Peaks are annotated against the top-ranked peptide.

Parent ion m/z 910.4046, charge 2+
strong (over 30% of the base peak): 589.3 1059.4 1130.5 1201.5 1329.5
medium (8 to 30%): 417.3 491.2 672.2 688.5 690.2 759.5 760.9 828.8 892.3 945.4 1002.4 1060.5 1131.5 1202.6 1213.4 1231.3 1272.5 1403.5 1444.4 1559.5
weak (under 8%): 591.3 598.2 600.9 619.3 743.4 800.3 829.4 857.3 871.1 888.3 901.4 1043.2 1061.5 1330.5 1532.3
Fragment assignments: 417.3 (y3), 589.3 (y5), 688.5 (y6), 759.5 (y7), 888.3 (y8), 945.4 (y9), 1002.4 (y10), 1059.4 (y11), 1130.5 (y12), 1201.5 (y13), 1272.5 (y14), 1329.5 (y15), 1444.4 (y16), 1559.5 (y17), 828.8 (y18++), 491.2 (b4), 619.3 (b6), 690.2 (b7), 1231.3 (b14), 1403.5 (b16), 1532.3 (b17), 672.2 (b7-H2O), 743.4 (b8-H2O), 800.3 (b9-H2O), 857.3 (b10-H2O), 1043.2 (b12-H2O), 1213.4 (b14-H2O), 591.3 (a6), 901.4 (parent-H2O++), 1060.5 (y11 M+1), 1131.5 (y12 M+1), 1202.6 (y13 M+1), 1330.5 (y15 M+1)
Top candidate: YPDDGAAAGGGEAVGDELR 99%
Mods: none
Theoretical neutral mass: 1818.8020 Da
Error: -4.1 ppm
Intensity explained: 92%
Cleavages seen: 16 of 18
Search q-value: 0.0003
Protein's organism: Oryza sativa
Observed mass: 1818.795 Da

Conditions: The analysed material came from Oryza sativa. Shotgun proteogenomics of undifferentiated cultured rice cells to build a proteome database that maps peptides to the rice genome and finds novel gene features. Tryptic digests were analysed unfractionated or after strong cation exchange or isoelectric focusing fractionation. The sample: material: undifferentiated cultured cells; extract: tryptic digest; fraction: IEF fraction 1. Digestion of the proteins employed trypsin. What were the spectra measured on? LTQ Orbitrap. Fragments were measured at unit resolution, so match them within 0.5 m/z.